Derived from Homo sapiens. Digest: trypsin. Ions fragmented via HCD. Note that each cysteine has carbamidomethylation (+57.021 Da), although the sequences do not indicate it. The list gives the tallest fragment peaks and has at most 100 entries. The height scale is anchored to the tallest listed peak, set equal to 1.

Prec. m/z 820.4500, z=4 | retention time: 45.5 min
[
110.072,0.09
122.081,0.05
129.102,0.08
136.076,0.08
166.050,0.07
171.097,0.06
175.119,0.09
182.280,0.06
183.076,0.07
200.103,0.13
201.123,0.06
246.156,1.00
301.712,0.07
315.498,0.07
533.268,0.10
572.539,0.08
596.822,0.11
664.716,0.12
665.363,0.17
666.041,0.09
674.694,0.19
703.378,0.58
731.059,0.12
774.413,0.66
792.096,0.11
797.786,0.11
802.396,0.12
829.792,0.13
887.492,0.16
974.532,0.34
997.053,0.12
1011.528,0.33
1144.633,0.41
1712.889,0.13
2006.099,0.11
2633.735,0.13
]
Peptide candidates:
* AQSELAAHQKKILHVDNHIGISIAGLTADAR isolated at M+1 - 80%
Ion assignments: y1 175.119; y2 246.156; y5 533.268; y7 703.378; y8 774.413; y9 887.492; y10 974.532; y12 1144.633; b2 200.103; b11 2+ 596.822; b20 3+ 731.059; b2-NH3 183.076; internal IS 201.123; immonium H 110.072